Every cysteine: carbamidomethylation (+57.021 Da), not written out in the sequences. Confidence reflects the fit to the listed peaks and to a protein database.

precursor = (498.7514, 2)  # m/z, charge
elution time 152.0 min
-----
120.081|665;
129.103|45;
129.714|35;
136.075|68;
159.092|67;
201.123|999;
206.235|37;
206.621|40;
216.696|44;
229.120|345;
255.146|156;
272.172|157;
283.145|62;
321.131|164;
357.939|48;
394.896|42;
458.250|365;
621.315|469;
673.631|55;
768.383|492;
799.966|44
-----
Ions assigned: 120.08 = imm(F), 136.08 = imm(Y), 159.09 = imm(W), 201.12 = a2, 229.12 = b2, 255.15 = y2-NH3, 272.17 = y2, 458.25 = y3, 621.32 = y4, 768.38 = y5
Best candidate: DLFYWPR
Chance of being right: 0.98
Molecular formula: C50H65N11O11 | Theoretical neutral mass: 995.4865 Da | Precursor error: +1.7 ppm | Matched intensity: 86% | Cleavages seen: 4 of 6 | Species: Mus musculus | Observed mass: 995.488 Da | Residues the ladder does not order: D1-L2, P6-R7

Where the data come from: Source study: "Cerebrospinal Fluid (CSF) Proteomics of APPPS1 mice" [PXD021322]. Derived from Mus musculus. Protease: trypsin. The mass spectrometer used was Q Exactive, with HCD as the fragmentation method.